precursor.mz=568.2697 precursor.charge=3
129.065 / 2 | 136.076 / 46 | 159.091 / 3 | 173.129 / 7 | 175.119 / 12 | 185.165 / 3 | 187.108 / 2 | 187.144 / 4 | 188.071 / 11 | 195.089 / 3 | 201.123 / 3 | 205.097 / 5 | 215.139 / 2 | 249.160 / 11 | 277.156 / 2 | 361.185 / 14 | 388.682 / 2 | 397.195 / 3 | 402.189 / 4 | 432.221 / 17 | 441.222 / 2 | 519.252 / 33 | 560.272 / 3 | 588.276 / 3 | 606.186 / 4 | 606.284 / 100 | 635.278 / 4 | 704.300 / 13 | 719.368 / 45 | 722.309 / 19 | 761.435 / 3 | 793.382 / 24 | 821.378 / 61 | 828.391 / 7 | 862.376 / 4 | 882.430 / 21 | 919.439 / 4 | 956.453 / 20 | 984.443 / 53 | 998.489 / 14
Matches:
1) YREGESVYISSAGER: 0.99
Molecular formula: C72H111N21O27 | Theoretical neutral mass: 1701.7958 Da | Intensity explained: 87% | Backbone bonds with an ion: 9 of 14 | Precursor neutral mass: 1701.787 Da
Ion assignments: 606.284 = y6, 821.378 = b7, 984.443 = b8, 136.076 = immonium Y, 719.368 = y7, 519.252 = y5, 793.382 = a7, 882.430 = y8, 956.453 = a8, 722.309 = b6, 432.221 = y4, 361.185 = y3, 704.300 = b6-H2O, 175.119 = y1, 249.160 = internal YI-CO, 173.129 = internal IS-CO, 635.278 = b5, 402.189 = b7-H2O++, 201.123 = internal IS, 588.276 = y6-H2O, 187.108 = internal SV, 277.156 = internal YI, 129.065 = internal AG

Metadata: Protease for the digest: trypsin. Run on Q Exactive, fragmented with HCD.